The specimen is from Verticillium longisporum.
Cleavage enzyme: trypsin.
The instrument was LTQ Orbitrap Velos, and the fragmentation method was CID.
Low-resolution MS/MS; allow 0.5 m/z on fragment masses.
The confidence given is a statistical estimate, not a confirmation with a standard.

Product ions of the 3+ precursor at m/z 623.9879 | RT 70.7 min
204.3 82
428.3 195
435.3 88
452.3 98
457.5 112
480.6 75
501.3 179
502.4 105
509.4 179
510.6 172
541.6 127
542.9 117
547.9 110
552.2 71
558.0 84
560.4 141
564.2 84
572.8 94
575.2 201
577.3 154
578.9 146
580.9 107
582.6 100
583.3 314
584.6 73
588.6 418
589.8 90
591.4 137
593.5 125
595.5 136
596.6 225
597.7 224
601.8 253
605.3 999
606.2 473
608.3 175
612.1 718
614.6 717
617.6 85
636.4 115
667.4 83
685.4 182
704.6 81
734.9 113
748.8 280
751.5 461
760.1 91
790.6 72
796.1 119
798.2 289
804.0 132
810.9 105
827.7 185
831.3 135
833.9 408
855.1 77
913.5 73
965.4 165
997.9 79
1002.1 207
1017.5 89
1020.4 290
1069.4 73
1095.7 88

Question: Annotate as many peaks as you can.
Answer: y7 at 751.5, b15++ at 833.9, b9 at 1020.4, b13++ at 748.8, b8-H2O++ at 428.3, b6 at 685.4, b10++ at 560.4, y11++ at 593.5, y10++ at 542.9, y6 at 636.4, b6-H2O at 667.4, y2 at 204.3

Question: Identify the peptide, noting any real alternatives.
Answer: ITVEEITSFVDDFVAGK, near certain

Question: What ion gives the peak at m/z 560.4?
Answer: The peak at m/z 560.4 is assigned to b10++, which represents the first 10 residues (ITVEEITSFV), charge 2+.

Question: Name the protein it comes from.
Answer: Protein disulfide-isomerase (BN1723_009345, A0A0G4KND7), residues 325 to 341; it is shared, with other genes numbering 2.

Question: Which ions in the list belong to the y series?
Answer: y2, y6, y7, y10 and y11.